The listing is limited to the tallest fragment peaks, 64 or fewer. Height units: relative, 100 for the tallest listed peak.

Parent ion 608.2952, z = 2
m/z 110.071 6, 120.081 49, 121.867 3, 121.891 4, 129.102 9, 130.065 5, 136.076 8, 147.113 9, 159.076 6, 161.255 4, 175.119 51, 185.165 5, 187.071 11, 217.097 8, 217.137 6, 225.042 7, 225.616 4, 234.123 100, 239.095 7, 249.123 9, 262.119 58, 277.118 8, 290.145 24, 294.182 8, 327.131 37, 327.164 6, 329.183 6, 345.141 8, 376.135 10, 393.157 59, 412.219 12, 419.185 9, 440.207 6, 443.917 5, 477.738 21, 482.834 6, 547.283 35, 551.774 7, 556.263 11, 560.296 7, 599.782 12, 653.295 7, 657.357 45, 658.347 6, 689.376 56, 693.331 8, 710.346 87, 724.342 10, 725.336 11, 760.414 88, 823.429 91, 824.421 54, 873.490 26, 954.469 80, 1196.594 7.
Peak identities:
175.119 → y1
290.145 → y2
419.185 → y3
547.283 → y4
710.346 → y5
823.429 → y6
412.219 → y6(2+)
954.469 → y7
477.738 → y7(2+)
262.119 → b2
393.157 → b3
376.135 → b3-17
234.123 → a2
599.782 → precursor-17(2+)
120.081 → immonium F
136.076 → immonium Y
Peptide call: NFMLYKEDR, 0.99
Molecular formula: C54H82N14O16S
Precursor mass error: +0.4 ppm
Bonds covered: 7 of 8
Neutral mass: 1214.576 Da
Order not shown by the fragments: N1-F2

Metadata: In terms of species, the sample is from Homo sapiens. Peptides were fragmented with HCD.